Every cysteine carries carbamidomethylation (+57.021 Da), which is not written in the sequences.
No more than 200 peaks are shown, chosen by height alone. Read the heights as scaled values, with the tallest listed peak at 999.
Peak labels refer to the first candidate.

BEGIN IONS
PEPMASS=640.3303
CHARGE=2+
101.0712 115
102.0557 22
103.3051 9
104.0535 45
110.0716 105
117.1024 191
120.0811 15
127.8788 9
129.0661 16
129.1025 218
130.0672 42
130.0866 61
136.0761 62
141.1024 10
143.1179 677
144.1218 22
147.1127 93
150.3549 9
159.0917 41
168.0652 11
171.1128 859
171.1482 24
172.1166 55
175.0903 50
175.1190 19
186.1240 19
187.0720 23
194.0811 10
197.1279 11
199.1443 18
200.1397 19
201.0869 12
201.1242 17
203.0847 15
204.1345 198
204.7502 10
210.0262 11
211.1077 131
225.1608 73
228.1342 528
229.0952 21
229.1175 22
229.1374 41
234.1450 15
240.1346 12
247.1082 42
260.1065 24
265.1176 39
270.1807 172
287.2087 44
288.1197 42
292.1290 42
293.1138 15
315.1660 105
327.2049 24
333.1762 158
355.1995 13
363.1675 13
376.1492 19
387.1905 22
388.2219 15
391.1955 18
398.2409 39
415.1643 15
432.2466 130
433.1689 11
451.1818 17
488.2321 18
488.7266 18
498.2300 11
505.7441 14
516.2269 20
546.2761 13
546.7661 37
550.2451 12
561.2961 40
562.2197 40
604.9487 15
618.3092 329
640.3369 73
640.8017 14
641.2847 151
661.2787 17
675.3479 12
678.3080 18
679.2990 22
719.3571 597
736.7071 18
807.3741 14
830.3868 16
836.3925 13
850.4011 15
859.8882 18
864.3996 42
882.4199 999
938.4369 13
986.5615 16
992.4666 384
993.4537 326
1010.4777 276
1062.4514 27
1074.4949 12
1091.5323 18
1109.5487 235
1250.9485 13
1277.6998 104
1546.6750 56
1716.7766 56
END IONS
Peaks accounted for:
y1+ +K	147.1127
y2+ +G	204.1345
y3+ +E	333.1762
y4+ +V	432.2466
y6+ +GE	618.3092
y7+ +T	719.3571
y8+ +Y	882.4199
y9+ +Q	1010.4777
y9++	505.7441
y10+ +V	1109.5487
b2+ +AV	171.1128
b3+ +V	270.1807
b4+ +Q	398.2409
y1-H2O+	129.1025
y1-NH3+	130.0866
y2-H2O+	186.1240
y3-H2O+	315.1660
y9-H2O+	992.4666
y9-NH3+	993.4537
y10-H2O+	1091.5323
y10-H2O++	546.2761
y10-NH3++	546.7661
a2+	143.1179
VV-CO internal	171.1482
GE internal	187.0720
VV internal	199.1443
VQ-CO internal	200.1397
EV-CO internal	201.1242
EV-H2O internal	211.1077
VQ internal	228.1342
EV internal	229.1175
YT-H2O internal	247.1082
YT internal	265.1176
TGE internal	288.1197
QY internal	292.1290
VVQ internal	327.2049
TGEV internal	387.1905
VQY internal	391.1955
YTGE internal	451.1818
imm Q	101.0712
imm E	102.0557
imm Y	136.0761
a2+ M+1	144.1218
b2+ M+1	172.1166
VQ internal M+1	229.1374
Candidates: {"AVVQYTGEVEGK": "very strong"}
PTMs: none
Formula: C56H90N14O20
Calculated monoisotopic mass: 1278.6456 Da
Precursor error: +0.4 ppm
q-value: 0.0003
Protein's organism: Nematostella vectensis

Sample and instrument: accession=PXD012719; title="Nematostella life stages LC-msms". Sample origin: Nematostella vectensis. The digesting enzyme was trypsin. Spectra from Q Exactive. The software merged each recognised isotope cluster into one peak at charge 1.